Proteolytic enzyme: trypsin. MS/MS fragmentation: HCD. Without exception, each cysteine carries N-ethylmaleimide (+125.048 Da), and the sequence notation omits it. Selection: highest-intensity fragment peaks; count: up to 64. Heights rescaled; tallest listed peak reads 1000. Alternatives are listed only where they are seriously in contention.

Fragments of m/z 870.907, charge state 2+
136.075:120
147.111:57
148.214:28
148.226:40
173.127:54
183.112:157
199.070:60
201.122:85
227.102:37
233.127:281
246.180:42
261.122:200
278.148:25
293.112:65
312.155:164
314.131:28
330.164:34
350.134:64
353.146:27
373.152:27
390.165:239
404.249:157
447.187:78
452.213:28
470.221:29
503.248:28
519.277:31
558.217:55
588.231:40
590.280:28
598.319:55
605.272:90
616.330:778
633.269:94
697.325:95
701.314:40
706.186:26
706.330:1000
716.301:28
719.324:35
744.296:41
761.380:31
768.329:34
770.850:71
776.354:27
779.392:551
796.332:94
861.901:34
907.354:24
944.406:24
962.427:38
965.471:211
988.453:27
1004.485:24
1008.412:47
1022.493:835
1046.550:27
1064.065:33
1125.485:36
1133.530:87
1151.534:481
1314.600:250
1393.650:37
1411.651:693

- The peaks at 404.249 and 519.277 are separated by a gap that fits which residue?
  The spacing of 115.028 matches aspartate (D), whose residue mass is 115.027.

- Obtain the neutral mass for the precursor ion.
  Taking the proton mass 1.00728 off the m/z and then multiplying by 2 gives 1739.799 Da.

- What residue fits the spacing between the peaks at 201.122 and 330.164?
  Gap: 129.042 | Match: glutamate (E) | Residue mass: 129.043

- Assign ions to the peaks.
  147.111: y1 +K | 246.180: y2 +V | 404.249: y4 +GT | 519.277: y5 +D | 616.330: y6 +P | 779.392: y7 +Y | 965.471: y8 +W | 1022.493: y9 +G | 1151.534: y10 +E | 1314.600: y11 +Y | 1411.651: y12 +P | 706.330: y12^2 | 770.850: y13^2 +E | 201.122: b2 +LS | 330.164: b3 +E | 590.280: b5 +PY | 719.324: b6 +E | 962.427: b8 +GW | 1125.485: b9 +Y | 598.319: y6-H2O | 761.380: y7-H2O | 1004.485: y9-H2O | 1133.530: y10-H2O | 1393.650: y12-H2O | 697.325: y12-H2O^2 | 183.112: b2-H2O | 312.155: b3-H2O | 701.314: b6-H2O | 944.406: b8-H2O | 173.127: a2 | 861.901: prec-H2O^2 | 227.102: int. EP | 233.127: int. PY-CO | 261.122: int. PY | 293.112: int. YE | 350.134: int. YEG | 373.152: int. EGW | 390.165: int. EPY | 447.187: int. PYEG | 470.221: int. PDGTV | 633.269: int. PYEGW | 796.332: int. PYEGWY | 136.075: Imm-Y

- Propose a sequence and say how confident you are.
  1) LSEPYEGWYPDGTVK | 99%

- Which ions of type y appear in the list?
  y1, y2, y4, y5, y6, y7, y8, y9, y10, y11, y12 and y13.

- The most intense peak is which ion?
  Peak at m/z 706.330, assigned y12^2: the last 12 residues (PYEGWYPDGTVK), charge 2+.

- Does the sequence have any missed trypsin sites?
  It has none.

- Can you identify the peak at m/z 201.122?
  Ion: b2. m/z: 201.122. Corresponds to the first 2 residues (LS), charge 1+.